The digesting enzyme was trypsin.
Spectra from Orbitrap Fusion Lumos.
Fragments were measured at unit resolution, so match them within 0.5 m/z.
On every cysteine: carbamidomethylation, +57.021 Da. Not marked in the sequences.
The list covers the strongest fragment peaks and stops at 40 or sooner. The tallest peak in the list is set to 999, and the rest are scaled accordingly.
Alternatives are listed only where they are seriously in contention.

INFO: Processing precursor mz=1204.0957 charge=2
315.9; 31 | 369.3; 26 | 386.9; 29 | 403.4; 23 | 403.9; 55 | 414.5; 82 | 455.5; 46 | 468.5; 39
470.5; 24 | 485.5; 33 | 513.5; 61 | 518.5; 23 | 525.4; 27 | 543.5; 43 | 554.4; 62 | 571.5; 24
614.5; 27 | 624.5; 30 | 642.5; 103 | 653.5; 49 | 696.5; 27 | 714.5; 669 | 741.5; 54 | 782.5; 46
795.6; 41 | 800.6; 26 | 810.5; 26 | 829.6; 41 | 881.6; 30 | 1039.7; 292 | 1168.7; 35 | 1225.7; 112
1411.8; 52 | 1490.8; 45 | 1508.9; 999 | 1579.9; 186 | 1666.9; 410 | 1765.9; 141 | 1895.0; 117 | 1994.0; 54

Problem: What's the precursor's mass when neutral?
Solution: Result 2406.177 Da; calc: (m/z − 1.00728) × 2.

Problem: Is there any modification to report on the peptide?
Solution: None.

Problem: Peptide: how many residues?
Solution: 23 residues long.

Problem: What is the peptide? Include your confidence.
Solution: AGGEVVEVSAPWGEPLDPVDVER
P(correct): 0.99

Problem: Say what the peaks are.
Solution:
403.4  y3
518.5  y4
714.5  y6
829.6  y7
1039.7  y9
1168.7  y10
1225.7  y11
1411.8  y12
1508.9  y13
1579.9  y14
1666.9  y15
1765.9  y16
1895.0  y17
1994.0  y18
414.5  b5
513.5  b6
642.5  b7
741.5  b8
696.5  y6-H2O
1490.8  y13-H2O
624.5  b7-H2O
810.5  b9-H2O
881.6  b10-H2O
485.5  a6
614.5  a7
800.6  a9

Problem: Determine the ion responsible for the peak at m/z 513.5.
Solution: m/z 513.5 is labelled b6, which refers to the first 6 residues (AGGEVV), charge 1+.

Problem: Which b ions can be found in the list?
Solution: b5, b6, b7 and b8.

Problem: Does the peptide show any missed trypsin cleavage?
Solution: No.

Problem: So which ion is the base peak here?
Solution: The ion at m/z 1508.9 is y13, corresponding to the last 13 residues (PWGEPLDPVDVER), charge 1+.